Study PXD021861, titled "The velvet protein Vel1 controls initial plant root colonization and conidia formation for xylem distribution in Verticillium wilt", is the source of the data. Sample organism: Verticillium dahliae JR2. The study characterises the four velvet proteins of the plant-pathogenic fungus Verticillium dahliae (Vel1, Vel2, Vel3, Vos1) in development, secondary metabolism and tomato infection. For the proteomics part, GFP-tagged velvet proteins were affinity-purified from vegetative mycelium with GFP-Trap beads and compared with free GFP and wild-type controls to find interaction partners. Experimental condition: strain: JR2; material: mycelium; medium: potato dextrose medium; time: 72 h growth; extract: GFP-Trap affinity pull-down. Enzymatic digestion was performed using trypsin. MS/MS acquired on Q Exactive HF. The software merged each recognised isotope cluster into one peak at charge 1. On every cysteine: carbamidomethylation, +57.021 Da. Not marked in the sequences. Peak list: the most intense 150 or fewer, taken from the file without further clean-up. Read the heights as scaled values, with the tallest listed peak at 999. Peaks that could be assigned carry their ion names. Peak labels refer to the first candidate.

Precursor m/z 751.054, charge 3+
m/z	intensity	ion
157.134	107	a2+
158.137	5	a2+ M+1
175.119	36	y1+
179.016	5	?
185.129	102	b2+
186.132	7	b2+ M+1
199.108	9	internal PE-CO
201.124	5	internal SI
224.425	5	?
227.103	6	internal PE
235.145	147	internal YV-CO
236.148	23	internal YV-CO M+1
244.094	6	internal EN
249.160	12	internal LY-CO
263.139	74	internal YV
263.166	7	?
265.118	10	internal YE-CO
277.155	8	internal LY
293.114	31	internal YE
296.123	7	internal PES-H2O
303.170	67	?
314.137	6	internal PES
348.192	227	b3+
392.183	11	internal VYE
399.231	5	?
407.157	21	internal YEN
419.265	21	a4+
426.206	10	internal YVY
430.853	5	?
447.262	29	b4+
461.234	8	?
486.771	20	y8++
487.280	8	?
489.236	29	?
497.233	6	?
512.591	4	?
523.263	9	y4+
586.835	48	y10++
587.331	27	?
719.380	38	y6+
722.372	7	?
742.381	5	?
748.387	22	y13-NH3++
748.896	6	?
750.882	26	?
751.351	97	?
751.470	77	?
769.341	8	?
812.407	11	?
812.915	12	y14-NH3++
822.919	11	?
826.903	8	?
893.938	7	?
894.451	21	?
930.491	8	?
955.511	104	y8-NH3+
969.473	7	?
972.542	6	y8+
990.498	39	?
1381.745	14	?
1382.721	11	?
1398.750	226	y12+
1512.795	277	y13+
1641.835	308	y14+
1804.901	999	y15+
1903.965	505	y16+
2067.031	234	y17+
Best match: ALYVYENPESIPRPVSNFR
ID confidence: very high
Matched intensity: 87%
Bond coverage: 11 of 18
Order not fixed by the main ion series: A1-L2, P8-E9, S10-I11, P12-R13, P14-V15, S16-F18